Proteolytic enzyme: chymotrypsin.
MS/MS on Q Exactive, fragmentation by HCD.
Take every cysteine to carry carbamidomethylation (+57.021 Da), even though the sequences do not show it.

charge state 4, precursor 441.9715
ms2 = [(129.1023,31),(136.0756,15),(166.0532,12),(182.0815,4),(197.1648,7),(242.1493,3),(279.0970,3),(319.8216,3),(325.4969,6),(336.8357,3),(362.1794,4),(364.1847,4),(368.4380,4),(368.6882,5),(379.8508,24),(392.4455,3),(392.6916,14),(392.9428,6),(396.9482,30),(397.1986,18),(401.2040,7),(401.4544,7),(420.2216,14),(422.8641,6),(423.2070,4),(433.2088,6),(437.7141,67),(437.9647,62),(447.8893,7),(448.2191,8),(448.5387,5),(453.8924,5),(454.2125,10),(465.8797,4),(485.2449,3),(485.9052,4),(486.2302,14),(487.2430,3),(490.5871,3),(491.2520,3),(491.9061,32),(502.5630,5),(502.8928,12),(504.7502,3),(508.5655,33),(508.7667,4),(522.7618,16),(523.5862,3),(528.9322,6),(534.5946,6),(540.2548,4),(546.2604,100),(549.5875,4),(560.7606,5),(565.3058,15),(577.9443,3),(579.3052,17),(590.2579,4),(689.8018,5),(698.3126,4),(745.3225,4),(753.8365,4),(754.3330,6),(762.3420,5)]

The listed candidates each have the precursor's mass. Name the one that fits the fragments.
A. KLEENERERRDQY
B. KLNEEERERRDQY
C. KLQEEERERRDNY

C. b and y ions matched to peaks: 5 for A, 5 for B and 12 for C.

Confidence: 99%
What each peak is:
136.0756 Y immonium
182.0815 y1
279.0970 y2-NH3
336.8357 y7³⁺
362.1794 y5²⁺
379.8508 y8³⁺
422.8641 y9³⁺
437.7141 precursor-NH3⁴⁺
437.9647 precursor-NH3⁴⁺ isotope
465.8797 y10³⁺
490.5871 b11³⁺
504.7502 y7²⁺
508.5655 y11³⁺
546.2604 y12³⁺
560.7606 y8-NH3²⁺
689.8018 y10-NH3²⁺
698.3126 y10²⁺
753.8365 y11-NH3²⁺
754.3330 y11-NH3²⁺ isotope
762.3420 y11²⁺